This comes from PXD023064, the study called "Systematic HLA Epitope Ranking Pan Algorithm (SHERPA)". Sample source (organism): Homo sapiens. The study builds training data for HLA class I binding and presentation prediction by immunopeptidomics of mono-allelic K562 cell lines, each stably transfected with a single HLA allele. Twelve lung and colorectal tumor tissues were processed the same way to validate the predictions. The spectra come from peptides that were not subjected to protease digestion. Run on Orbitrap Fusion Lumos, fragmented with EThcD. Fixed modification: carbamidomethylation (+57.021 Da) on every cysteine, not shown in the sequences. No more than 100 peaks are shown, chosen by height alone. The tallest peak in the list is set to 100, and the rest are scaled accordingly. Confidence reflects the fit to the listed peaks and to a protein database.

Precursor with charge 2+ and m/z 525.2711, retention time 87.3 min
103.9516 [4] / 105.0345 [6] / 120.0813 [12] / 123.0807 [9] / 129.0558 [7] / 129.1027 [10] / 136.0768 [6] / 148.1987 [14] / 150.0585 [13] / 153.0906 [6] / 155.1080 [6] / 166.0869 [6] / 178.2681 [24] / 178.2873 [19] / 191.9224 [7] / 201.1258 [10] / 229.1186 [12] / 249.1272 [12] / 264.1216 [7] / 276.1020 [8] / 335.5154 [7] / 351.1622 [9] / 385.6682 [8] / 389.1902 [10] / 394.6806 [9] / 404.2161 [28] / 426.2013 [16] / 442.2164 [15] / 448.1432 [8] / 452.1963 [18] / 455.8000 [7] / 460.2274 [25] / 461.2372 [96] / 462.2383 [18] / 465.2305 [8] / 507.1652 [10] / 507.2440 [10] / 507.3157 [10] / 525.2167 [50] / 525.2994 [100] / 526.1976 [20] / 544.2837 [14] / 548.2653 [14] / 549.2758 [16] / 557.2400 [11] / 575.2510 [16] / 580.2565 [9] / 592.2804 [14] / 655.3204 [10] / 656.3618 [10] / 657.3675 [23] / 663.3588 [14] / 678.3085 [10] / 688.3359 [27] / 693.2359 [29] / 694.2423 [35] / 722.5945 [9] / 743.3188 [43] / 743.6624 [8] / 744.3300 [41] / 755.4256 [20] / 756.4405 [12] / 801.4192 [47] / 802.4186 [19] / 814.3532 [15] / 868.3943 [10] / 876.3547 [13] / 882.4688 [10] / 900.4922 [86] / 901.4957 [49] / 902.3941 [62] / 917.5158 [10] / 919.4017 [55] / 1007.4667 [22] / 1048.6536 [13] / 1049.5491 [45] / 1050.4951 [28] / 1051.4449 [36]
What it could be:
  EVASGMILVM - 99%
Mods: none
Formula: C45H80N10O14S2
Theoretical neutral mass: 1048.5297 Da
Share of listed intensity explained: 34%
Bond coverage: 7 of 9
Organism: Homo sapiens
Peak identities: 150.0585 -> y1; 249.1272 -> y2; 663.3588 -> y6; 229.1186 -> b2; 575.2510 -> b6; 688.3359 -> b7; 801.4192 -> b8; 900.4922 -> b9; 404.2161 -> c4; 461.2372 -> c5; 592.2804 -> c6; 917.5158 -> c9; 426.2013 -> b5-H2O; 557.2400 -> b6-H2O; 460.2274 -> c5-H; 201.1258 -> a2; 276.1020 -> SGM internal; 462.2383 -> c5 isotope; 802.4186 -> b8 isotope; 901.4957 -> b9 isotope